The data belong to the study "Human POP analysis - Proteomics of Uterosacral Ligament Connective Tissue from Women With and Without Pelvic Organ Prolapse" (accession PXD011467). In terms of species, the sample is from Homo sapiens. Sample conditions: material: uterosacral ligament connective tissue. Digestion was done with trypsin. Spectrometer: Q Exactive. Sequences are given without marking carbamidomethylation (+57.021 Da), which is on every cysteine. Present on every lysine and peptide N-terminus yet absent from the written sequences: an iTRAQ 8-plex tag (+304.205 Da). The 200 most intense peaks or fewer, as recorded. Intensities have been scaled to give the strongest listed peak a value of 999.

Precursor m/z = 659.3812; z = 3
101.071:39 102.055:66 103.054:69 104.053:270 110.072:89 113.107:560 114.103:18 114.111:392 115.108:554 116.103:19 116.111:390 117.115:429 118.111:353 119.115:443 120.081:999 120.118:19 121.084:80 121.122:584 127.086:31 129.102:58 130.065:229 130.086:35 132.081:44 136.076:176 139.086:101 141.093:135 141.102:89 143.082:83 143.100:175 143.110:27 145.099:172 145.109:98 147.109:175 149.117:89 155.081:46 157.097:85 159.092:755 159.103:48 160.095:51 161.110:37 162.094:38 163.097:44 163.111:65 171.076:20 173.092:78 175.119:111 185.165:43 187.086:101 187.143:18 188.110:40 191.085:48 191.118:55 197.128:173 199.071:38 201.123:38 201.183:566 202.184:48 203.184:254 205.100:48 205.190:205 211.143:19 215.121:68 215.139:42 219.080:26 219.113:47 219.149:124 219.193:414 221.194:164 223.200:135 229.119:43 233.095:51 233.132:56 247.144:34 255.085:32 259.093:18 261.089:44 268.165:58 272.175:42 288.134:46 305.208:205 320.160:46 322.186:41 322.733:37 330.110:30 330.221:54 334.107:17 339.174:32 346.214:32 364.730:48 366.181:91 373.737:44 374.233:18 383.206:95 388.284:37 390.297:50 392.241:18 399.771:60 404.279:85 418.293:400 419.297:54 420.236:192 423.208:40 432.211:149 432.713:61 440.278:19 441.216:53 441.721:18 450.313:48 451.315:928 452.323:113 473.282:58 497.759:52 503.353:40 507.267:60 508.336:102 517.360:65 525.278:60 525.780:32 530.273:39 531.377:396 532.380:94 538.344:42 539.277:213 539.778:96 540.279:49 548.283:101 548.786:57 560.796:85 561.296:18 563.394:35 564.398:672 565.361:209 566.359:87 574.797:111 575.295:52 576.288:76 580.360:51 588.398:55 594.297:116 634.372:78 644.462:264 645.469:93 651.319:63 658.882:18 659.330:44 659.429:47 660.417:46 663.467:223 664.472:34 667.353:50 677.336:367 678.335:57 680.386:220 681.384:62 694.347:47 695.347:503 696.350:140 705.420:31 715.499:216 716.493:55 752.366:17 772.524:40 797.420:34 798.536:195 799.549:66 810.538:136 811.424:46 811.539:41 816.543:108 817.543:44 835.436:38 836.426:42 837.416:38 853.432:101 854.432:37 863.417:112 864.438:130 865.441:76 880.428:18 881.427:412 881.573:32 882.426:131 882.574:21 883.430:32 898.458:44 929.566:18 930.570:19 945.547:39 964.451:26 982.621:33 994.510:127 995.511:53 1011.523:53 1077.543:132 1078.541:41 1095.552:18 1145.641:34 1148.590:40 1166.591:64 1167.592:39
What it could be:
1. DSSTWLTAFVLK | 0.99
Precursor error: -1.1 ppm
Share of listed intensity explained: 42%
Bonds covered: 11 of 11
Protein match: Complement C4-A (C4A, P0C0L4)
Residues: 1073-1084
Order not shown by the fragments: none
What each peak is: {"113.11": "reporter ion", "114.10": "reporter ion", "114.11": "reporter ion", "115.11": "reporter ion", "116.10": "reporter ion", "116.11": "reporter ion", "117.12": "reporter ion", "118.11": "reporter ion", "119.12": "reporter ion", "120.12": "reporter ion", "121.12": "reporter ion", "159.09": "immonium W", "160.10": "immonium W iso1", "305.21": "tag ion", "320.16": "int. TAF", "392.24": "a1", "420.24": "b1", "451.32": "y1", "507.27": "b2", "564.40": "y2", "576.29": "b3-H2O", "594.30": "b3", "663.47": "y3", "664.47": "y3 iso1", "667.35": "a4", "677.34": "b4-H2O", "678.34": "b4-H2O iso1", "695.35": "b4", "696.35": "b4 iso1", "810.54": "y4", "811.54": "y4 iso1", "853.43": "a5", "854.43": "a5 iso1", "863.42": "b5-H2O", "881.43": "b5", "881.57": "y5", "882.43": "b5 iso1", "882.57": "y5 iso1", "883.43": "b5 iso2", "982.62": "y6", "994.51": "b6", "995.51": "b6 iso1", "1077.54": "b7-H2O", "1078.54": "b7-H2O iso1", "1095.55": "b7", "1148.59": "b8-H2O", "1166.59": "b8", "1167.59": "b8 iso1"}